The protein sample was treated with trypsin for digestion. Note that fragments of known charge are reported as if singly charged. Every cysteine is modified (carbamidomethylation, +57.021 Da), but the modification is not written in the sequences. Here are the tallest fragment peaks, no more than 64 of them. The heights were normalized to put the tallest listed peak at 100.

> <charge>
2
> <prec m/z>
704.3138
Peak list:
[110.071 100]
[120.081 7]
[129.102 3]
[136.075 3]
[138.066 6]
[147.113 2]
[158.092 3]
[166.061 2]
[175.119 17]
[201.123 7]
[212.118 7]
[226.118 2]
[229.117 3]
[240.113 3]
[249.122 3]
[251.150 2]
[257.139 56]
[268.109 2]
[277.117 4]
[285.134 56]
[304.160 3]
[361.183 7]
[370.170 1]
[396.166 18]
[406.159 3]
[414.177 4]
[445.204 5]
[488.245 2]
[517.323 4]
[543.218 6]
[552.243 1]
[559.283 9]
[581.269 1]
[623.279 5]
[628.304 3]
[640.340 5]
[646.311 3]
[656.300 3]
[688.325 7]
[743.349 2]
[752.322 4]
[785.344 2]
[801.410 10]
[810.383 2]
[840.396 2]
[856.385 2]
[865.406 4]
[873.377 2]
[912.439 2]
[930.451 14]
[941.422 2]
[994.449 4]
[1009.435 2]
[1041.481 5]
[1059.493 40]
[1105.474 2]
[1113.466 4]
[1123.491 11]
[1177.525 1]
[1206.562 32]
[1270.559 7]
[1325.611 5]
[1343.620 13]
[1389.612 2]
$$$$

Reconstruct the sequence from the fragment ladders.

The neutral mass is 1406.613 Da for the 2+ precursor at m/z 704.3138.

y series, read from the C-terminus, starting from water plus a proton (19.018):
y1 175.119: +156.101 = R
y2 304.160: +129.041 = E
y4 552.243: +248.083 = tentatively M(+15.99) + T, order unknown
y5 623.279: +71.036 = A
y6 752.322: +129.043 = E
y7 865.406: +113.084 = L/I
y8 994.449: +129.043 = E
y9 1123.491: +129.042 = E
y10 1270.559: +147.068 = F
From: last y ion; to: whole peptide (MH+); difference: 137.06 = H

b series, reading in from the N-terminus, initial value a proton (1.007):
b2 285.134: +284.127 = tentatively F + H, order unknown
b3 414.177: +129.043 = E
b4 543.218: +129.041 = E
b5 656.300: +113.082 = L/I
b6 785.344: +129.044 = E
b7 856.385: +71.041 = A

What the steps support is HFEELEA(248.083 Da)ER; they leave the rest open. Read L as L or I.

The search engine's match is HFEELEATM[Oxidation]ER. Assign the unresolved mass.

- TM[Oxidation]: calculated 248.083, observed 248.083
Peptide mass: 1406.614 Da (calculated).

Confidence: 0.99
Labelled peaks: imm(H) 110.071, b2+ 285.134, a2+ 257.139, y9-CH4SO+ 1059.493, y10-CH4SO+ 1206.562, b3-H2O+ 396.166, y1+ 175.119, y8-CH4SO+ 930.451, y9+ 1123.491, y7-CH4SO+ 801.410, y5-CH4SO+ 559.283, y6-CH4SO+ 688.325, y10+ 1270.559, imm(F) 120.081, b4+ 543.218, y5+ 623.279, int FE 277.117, y7+ 865.406, y6+ 752.322, b3+ 414.177, y8+ 994.449, int FE-CO 249.122, b5+ 656.300, int FEE 406.159, a5+ 628.304, y1-NH3+ 158.092, y2+ 304.160, b6+ 785.344, y9-H2O+ 1105.474, y4-CH4SO+ 488.245, b7+ 856.385, y4+ 552.243